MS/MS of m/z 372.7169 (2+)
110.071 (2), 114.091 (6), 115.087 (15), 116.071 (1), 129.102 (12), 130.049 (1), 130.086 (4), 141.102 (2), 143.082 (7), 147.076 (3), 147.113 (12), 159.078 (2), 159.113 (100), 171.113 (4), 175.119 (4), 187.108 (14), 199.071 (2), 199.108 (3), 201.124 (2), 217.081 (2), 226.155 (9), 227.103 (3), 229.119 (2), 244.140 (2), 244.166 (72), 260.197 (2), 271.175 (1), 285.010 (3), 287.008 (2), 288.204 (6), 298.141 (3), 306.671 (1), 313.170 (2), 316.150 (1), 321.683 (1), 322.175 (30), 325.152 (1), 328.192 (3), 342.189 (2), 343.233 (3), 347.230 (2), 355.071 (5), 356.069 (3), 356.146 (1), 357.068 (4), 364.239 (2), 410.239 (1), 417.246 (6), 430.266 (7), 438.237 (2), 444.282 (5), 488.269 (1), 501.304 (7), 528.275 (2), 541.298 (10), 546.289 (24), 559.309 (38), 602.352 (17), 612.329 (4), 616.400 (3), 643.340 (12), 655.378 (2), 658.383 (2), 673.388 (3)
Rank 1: AATGPSIK - 0.99
Modifications: none
Intensity explained: 18%
Bonds covered: 7 of 7
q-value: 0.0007
From protein: Small ribosomal subunit protein RACK1 (gnb2l1, O42248)
Position in protein: 250-257
Specificity: one end was not made by the enzyme
Assigned peaks: 602.352 y6; 115.087 a2; 129.102 y1-H2O; 147.113 y1; 501.304 y5; 143.082 b2; 444.282 y4; 130.086 y1-NH3; 673.388 y7; 328.192 y7-H2O²⁺; 260.197 y2; 347.230 y3; 655.378 y7-H2O

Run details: Species: Danio rerio. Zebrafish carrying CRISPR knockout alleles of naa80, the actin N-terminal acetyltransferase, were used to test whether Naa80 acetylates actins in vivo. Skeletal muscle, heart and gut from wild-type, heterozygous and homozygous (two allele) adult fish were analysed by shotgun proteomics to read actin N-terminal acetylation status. Conditions of this sample: material: gut; genotype: wild type. Proteins were cut into peptides with trypsin. Acquisition: HCD on Orbitrap Exploris 480.